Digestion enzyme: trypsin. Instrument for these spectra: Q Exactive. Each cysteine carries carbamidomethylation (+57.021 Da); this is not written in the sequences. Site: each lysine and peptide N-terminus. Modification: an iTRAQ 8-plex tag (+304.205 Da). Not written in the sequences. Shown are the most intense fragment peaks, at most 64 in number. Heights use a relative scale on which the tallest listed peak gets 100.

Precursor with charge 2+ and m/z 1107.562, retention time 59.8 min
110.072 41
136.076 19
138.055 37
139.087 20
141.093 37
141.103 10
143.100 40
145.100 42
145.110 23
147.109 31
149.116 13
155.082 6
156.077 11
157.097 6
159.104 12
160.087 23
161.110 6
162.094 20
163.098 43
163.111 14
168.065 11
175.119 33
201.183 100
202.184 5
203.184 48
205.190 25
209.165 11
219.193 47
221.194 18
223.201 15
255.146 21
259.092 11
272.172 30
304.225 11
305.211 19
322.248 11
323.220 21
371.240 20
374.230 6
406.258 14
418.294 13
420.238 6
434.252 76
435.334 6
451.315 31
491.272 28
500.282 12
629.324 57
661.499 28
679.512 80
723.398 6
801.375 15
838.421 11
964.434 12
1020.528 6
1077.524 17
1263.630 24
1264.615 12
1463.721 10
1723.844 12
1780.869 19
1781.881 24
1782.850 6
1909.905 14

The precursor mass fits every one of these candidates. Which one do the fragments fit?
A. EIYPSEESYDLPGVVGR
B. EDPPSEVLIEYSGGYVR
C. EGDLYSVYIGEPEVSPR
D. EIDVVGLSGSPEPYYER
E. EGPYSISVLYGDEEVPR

E; EGPYSISVLYGDEEVPR.

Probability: 99%
Labelled peaks: 175.119 [y(1)+] | 272.172 [y(2)+] | 371.240 [y(3)+] | 500.282 [y(4)+] | 629.324 [y(5)+] | 801.375 [y(7)+] | 964.434 [y(8)+] | 1077.524 [y(9)+] | 1263.630 [y(11)+] | 1463.721 [y(13)+] | 1723.844 [y(15)+] | 1780.869 [y(16)+] | 434.252 [b(1)+] | 491.272 [b(2)+] | 838.421 [b(5)+] | 255.146 [y(2)-NH3+] | 1020.528 [b(7)-H2O+] | 406.258 [a(1)+] | 136.076 [immonium Y] | 305.211 [cleaved tag] | 1781.881 [y(16)+ isotope]